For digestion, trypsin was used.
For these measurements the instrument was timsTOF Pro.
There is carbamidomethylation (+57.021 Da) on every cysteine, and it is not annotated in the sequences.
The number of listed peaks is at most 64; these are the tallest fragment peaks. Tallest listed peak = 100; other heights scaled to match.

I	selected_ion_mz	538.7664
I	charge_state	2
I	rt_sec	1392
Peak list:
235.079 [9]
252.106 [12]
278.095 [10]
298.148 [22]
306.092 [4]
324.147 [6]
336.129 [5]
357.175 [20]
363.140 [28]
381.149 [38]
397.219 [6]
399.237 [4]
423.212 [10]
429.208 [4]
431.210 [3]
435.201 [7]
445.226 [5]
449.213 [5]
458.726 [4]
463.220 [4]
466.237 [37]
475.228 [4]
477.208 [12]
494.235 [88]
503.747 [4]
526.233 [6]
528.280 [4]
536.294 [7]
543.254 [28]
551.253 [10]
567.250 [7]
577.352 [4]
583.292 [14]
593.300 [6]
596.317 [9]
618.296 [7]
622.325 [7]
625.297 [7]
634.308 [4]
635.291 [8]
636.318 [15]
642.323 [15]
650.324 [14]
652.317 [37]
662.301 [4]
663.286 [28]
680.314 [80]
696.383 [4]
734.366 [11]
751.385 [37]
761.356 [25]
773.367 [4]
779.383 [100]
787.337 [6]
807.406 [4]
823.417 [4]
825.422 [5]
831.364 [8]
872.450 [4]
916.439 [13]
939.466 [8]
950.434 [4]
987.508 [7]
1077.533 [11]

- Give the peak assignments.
  298.148 -> y3; 397.219 -> y4; 583.292 -> y5; 696.383 -> y6; 825.422 -> y7; 939.466 -> y8; 252.106 -> b2; 381.149 -> b3; 494.235 -> b4; 680.314 -> b5; 779.383 -> b6; 916.439 -> b7; 458.726 -> b7^2; 807.406 -> y7-H2O; 235.079 -> b2-NH3; 363.140 -> b3-H2O; 477.208 -> b4-NH3; 662.301 -> b5-H2O; 663.286 -> b5-NH3; 466.237 -> a4; 652.317 -> a5; 751.385 -> a6; 357.175 -> int NEI; 399.237 -> int IWV; 423.212 -> int WVH; 528.280 -> int EIWV; 536.294 -> int IWVH; 543.254 -> int NEIW

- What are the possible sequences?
    HNEIWVHAA (0.99)

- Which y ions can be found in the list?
  y3, y4, y5, y6, y7 and y8.

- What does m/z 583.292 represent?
  The signal at m/z 583.292 corresponds to y5, namely the last 5 residues (WVHAA), charge 1+.